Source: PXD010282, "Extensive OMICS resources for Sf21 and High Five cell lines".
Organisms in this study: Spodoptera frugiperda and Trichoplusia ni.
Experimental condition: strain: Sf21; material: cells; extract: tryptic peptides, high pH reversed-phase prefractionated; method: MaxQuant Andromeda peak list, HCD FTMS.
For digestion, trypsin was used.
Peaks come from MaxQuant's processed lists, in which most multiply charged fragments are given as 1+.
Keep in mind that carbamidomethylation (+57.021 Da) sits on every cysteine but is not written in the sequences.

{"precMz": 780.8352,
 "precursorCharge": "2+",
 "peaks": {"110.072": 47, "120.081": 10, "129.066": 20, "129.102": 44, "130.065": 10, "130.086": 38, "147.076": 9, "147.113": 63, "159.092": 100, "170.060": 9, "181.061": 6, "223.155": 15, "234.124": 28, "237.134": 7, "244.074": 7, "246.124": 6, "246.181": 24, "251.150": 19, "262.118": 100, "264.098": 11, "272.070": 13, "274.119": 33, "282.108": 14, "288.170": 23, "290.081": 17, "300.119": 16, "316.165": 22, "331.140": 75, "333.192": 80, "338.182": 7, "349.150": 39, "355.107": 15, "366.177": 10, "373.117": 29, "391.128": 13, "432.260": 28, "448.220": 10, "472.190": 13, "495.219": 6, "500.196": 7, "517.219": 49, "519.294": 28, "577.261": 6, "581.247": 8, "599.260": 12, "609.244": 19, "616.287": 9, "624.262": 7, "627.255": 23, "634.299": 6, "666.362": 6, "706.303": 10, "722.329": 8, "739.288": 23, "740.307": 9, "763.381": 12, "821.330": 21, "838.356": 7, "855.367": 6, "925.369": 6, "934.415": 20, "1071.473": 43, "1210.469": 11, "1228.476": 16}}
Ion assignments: {"y1": 147.113, "y2": 333.192, "y3": 448.220, "y4": 577.261, "y5": 706.303, "y6": 821.330, "y7": 934.415, "y8": 1071.473, "b2": 290.081, "b3": 391.128, "b5": 627.255, "b7": 855.367, "b10": 1228.476, "y1-H2O": 129.102, "y1-NH3": 130.086, "y2-NH3": 316.165, "b2-H2O": 272.070, "b3-H2O": 373.117, "b4-H2O": 472.190, "b5-H2O": 609.244, "b6-H2O": 722.329, "b10-H2O": 1210.469, "a5": 599.260, "internal HI-CO": 223.155, "internal VH": 237.134, "internal HI": 251.150, "internal TVH": 338.182, "internal HID": 366.177, "internal HIDE": 495.219, "imm H": 110.072, "imm W": 159.092}
ID: ECTVHIDEEDWK - 99%
Mods: only the fixed ones; Formula: C66H97N17O25S; Theoretical neutral mass: 1559.6562 Da; Precursor error: -0.2 ppm; Explained intensity: 53%; Bond coverage: 10 of 11; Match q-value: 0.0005; Observed mass: 1559.656 Da; Order not fixed by the main ion series: E1-C2